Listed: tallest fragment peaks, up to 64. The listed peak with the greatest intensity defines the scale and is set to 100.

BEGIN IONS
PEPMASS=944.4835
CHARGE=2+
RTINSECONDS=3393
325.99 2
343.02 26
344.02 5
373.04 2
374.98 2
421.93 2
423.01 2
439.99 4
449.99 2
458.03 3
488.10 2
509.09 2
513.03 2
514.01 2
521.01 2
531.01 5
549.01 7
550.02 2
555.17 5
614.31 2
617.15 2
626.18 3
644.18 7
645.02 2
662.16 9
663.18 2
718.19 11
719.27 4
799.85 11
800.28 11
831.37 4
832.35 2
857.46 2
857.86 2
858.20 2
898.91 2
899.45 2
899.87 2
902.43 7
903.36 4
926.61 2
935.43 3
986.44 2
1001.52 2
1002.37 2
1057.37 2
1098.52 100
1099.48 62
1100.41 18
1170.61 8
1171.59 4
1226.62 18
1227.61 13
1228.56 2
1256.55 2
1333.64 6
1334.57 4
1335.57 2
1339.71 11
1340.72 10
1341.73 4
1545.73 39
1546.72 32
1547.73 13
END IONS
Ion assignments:
343.02,y3+ +PAR
458.03,y4+ +D
555.17,y5+ +P
718.19,y6+ +Y
831.37,y7+ +I
902.43,y8+ +A
1001.52,y9+ +V
1098.52,y10+ +P
1226.62,y11+ +K
1339.71,y12+ +L
799.85,y14++ +C(cam)V
549.01,b5+
662.16,b6+ +L
986.44,b9+ +KPV
1057.37,b10+ +A
1170.61,b11+ +I
1333.64,b12+ +Y
1545.73,b14+ +PD
531.01,b5-H2O+
644.18,b6-H2O+
935.43,p-H2O++
550.02,b5+ 13C
645.02,b6-H2O+ 13C
663.18,b6+ 13C
719.27,y6+ 13C
832.35,y7+ 13C
903.36,y8+ 13C
1002.37,y9+ 13C
1099.48,y10+ 13C
1171.59,b11+ 13C
1227.61,y11+ 13C
1334.57,b12+ 13C
1340.72,y12+ 13C
1546.72,b14+ 13C
Peptide call: SSDC(cam)VLKPVAIYPDPAR [80%]; or SSDC(cam)VLKPVALYPDPAR [20%]

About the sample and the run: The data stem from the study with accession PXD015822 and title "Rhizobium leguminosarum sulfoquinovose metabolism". Species sampled: Rhizobium cf. leguminosarum. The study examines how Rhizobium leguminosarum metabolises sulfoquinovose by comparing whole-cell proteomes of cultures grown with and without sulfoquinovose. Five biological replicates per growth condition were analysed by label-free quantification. Recorded for this sample: material: whole cell lysate; treatment: sulfoquinovose. Cleaved with trypsin. Fragmentation was carried out by CID, with LTQ Orbitrap Elite as the instrument. Fragment tolerance: 0.5 m/z.